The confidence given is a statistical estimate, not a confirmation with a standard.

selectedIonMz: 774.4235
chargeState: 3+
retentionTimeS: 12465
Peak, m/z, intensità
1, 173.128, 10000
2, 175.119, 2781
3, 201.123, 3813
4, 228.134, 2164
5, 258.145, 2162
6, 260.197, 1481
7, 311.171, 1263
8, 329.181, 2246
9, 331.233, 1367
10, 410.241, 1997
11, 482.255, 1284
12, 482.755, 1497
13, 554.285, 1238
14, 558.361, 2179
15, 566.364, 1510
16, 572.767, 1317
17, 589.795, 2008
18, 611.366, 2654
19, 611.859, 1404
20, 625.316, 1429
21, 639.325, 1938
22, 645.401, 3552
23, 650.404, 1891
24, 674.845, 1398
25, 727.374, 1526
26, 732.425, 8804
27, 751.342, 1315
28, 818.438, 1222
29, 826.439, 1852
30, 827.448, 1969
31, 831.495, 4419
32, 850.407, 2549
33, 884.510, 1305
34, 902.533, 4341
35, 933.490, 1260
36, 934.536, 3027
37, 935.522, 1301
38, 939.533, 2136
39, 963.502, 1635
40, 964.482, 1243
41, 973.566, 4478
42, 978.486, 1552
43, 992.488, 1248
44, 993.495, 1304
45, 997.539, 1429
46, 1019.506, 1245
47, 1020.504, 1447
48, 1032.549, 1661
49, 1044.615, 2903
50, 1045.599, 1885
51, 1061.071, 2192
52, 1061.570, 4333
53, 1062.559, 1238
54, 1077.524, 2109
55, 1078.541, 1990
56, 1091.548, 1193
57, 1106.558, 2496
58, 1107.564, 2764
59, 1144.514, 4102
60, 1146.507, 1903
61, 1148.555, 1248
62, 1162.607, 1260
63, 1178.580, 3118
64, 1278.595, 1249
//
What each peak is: a2 173.13 | b2 201.12 | VGA internal 228.13 | b3 258.15 | y2 260.20 | b4-H2O 311.17 | b4 329.18 | y3 331.23 | b5-H2O 410.24 | y6 558.36 | b12++ 589.80 | b13++ 639.33 | y7 645.40 | b14++ 674.85 | y8 732.43 | y9 831.50 | y10-H2O 884.51 | y10 902.53 | y11 973.57 | y22++ 1032.55 | y12 1044.62 | y23++ 1061.07 | y23++ isotope 1061.57 | b12 1178.58
Best match: TVGAVVVDHEGNVAAAVSSGGLALK
Estimated probability: 99%
Runners-up: none found
Modifications: none | Chemical formula: C100H169N29O34 | Theoretical neutral mass: 2320.2387 Da | Mass error: +4.3 ppm | Protein: Threonine aspartase 1 (TASP1, Q9H6P5) | Species: Homo sapiens | Precursor neutral mass: 2320.249 Da

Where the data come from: This sample is of Homo sapiens origin. Sample details: strain: LoVo. Fragmentation type: HCD.